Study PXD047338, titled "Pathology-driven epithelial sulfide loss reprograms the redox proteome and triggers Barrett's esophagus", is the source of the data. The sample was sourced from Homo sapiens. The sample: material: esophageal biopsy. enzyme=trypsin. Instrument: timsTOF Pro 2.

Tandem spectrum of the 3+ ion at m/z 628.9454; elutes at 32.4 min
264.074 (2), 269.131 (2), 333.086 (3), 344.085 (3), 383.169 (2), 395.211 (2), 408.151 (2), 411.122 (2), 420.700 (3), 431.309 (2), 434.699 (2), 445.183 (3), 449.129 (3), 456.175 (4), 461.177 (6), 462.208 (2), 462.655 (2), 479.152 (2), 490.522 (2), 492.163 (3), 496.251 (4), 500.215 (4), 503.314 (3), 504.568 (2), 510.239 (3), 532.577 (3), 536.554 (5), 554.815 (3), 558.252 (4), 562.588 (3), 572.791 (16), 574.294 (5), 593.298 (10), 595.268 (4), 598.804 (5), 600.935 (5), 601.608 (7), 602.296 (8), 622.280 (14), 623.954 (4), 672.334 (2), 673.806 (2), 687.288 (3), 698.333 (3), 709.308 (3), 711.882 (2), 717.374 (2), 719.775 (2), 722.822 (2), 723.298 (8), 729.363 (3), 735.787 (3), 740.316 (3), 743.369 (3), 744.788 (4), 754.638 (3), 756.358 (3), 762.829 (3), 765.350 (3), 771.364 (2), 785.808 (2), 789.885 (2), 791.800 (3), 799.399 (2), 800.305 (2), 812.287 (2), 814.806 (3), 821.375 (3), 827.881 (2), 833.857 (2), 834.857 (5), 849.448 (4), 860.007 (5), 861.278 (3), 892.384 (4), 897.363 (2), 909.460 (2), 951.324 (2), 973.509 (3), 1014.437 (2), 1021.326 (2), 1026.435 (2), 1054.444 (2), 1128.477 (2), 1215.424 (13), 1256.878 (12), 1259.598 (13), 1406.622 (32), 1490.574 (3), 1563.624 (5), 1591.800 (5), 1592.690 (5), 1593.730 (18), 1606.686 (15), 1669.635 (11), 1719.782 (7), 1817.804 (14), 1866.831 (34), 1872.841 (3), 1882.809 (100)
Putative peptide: EYWM[Oxidation]DPEGEM[Oxidation]KPGRK
Certainty: fairly confident
PTMs: oxidation on M4 and oxidation on M10 | Chemical formula: C81H121N21O27S2 | Intensity explained: 13% | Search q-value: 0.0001
Fragment matches: 461.177 b3-H2O, 572.791 y10++, 791.800 b13++, 1259.598 y11, 1406.622 y12, 1592.690 y13